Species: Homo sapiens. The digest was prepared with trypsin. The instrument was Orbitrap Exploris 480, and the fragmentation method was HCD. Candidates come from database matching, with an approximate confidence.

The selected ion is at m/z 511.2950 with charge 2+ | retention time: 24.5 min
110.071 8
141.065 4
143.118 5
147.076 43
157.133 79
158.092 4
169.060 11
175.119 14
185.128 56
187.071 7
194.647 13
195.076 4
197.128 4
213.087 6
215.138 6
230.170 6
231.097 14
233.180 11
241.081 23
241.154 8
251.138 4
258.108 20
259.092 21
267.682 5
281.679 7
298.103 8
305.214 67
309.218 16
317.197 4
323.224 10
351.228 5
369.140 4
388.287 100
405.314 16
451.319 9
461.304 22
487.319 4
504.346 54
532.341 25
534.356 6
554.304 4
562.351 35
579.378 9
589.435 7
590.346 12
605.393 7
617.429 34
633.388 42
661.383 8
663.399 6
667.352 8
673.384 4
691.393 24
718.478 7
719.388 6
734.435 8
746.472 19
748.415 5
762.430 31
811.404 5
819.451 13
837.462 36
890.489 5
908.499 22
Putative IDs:
#1 IAK(tmtpro)EEGA, probability 0.95
Chemical formula: C38[13C]7H77N9[15N]2O15; Calculated monoisotopic mass: 1020.5776 Da; Intensity explained: 47%; Cleavages seen: 5 of 6; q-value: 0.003; From protein: Large ribosomal subunit protein uL3 (RPL3, P39023); Protein positions: 397-403; Taxon: Homo sapiens; Precursor neutral mass: 1020.575 Da; Residues the ladder does not order: G6-A7
Annotated peaks: 147.076 -> y2 | 157.133 -> a2 | 185.128 -> b2 | 258.108 -> y3-H2O | 305.214 -> cleaved tag | 589.435 -> a3 | 617.429 -> b3 | 633.388 -> internal AK(tmtpro)E | 673.384 -> internal K(tmtpro)EE-H2O | 691.393 -> internal K(tmtpro)EE | 718.478 -> a4 | 746.472 -> b4 | 748.415 -> internal K(tmtpro)EEG | 762.430 -> internal AK(tmtpro)EE | 819.451 -> y5-H2O | 837.462 -> y5 | 890.489 -> y6-H2O | 908.499 -> y6